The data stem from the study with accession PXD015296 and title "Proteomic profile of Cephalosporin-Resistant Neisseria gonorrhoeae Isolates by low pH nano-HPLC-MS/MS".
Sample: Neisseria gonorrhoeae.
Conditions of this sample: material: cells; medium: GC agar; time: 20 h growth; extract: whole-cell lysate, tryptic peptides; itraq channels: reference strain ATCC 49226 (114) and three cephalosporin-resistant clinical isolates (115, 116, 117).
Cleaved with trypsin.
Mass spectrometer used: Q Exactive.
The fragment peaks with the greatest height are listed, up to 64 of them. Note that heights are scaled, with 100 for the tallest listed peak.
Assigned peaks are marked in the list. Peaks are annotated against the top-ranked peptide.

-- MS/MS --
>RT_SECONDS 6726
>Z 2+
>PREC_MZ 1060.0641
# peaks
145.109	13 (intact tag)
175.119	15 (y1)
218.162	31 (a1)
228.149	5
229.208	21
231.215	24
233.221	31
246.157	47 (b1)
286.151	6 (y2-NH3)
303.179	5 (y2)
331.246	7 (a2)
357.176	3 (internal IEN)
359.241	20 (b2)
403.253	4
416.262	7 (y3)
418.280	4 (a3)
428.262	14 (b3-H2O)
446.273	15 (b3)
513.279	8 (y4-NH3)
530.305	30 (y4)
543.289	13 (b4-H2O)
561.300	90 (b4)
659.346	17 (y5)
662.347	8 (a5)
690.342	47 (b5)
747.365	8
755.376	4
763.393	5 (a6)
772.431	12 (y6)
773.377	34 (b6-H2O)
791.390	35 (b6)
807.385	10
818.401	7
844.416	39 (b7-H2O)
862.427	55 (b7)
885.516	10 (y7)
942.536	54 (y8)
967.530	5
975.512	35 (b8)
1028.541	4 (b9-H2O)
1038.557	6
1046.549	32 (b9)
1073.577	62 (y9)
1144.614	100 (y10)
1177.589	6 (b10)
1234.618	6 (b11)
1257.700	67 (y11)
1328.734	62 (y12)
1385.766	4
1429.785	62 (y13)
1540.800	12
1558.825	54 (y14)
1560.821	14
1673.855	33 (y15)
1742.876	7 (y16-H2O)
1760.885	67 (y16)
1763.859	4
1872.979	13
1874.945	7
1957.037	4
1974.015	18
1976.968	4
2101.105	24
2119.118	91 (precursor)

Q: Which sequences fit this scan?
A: (itraq4)-TISDETALAMGLIENLQR, very strong

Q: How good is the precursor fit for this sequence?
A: Against the calculated m/z of 1060.0629, the error is +1.1 ppm.

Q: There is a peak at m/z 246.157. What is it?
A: Identity of m/z 246.157: b1 - the first residue (T), charge 1+.

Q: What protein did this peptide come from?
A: Chromosome partitioning protein ParB (NGO_2141, Q5F4Z9), residues 104 to 121.